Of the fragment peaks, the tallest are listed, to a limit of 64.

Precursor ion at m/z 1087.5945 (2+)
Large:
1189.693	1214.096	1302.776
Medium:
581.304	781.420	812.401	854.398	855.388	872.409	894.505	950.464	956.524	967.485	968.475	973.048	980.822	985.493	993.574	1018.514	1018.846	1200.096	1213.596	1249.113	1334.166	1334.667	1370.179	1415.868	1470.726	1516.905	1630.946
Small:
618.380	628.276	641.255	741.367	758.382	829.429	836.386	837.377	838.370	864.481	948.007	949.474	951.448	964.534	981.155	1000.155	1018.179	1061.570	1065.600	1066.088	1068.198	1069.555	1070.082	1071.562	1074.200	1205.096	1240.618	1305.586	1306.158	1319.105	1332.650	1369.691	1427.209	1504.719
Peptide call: TQGQENTIIPVVITVYKDR, 99%
Modifications: none; Monoisotopic mass: 2173.1743 Da; Intensity explained: 49%; Bonds covered: 10 of 18; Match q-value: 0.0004; Precursor neutral mass: 2173.174 Da
Fragment matches: y4 (581.304); b6-NH3 (641.255); y6 (781.420); b8-H2O (854.398); b8-NH3 (855.388); b8 (872.409); y7 (894.505); y17-NH3²⁺ (964.534); b9-H2O (967.485); b9-NH3 (968.475); y17²⁺ (973.048); b9 (985.493); y8 (993.574); y10 (1189.693); y11 (1302.776); y12 (1415.868); y13 (1516.905); y14 (1630.946)

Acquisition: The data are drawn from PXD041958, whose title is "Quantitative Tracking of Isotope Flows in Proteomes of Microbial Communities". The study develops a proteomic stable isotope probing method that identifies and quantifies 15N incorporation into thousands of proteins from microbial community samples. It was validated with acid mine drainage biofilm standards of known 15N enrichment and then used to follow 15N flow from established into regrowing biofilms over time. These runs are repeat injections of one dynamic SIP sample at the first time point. Sample details: organism: acid mine drainage microbial community; material: biofilm; time: time point 0; setting: laboratory bioreactor, 40 °C, aerobic. The proteins underwent trypsin digestion. Spectra were acquired by CID fragmentation; the instrument was LTQ Orbitrap Velos.